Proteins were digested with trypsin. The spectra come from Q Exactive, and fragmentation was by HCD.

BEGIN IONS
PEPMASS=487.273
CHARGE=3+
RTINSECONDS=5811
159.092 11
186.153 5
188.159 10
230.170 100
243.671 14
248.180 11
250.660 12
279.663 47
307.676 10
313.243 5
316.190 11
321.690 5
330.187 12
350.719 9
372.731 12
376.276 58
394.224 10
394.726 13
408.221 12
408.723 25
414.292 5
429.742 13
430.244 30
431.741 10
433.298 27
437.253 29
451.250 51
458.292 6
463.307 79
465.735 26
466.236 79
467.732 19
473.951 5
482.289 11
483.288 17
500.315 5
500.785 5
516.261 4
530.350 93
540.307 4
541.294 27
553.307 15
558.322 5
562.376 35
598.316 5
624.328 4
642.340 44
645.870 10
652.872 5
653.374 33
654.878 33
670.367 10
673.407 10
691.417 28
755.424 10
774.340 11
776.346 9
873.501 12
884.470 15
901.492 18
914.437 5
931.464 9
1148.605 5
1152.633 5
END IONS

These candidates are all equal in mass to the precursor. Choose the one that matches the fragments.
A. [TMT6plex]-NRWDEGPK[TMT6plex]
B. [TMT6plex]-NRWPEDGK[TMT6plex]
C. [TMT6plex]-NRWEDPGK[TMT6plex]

C fits best. b and y ions matched to peaks: 5 for A, 4 for B and 7 for C.

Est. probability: 0.95
Marked peaks:
ion	m/z
cleaved tag	230.170
y3	530.350
y1	376.276
y2	433.298
b5²⁺	465.735
b2-NH3	483.288
b2²⁺	250.660
b4²⁺	408.221
W immonium	159.092
b2	500.315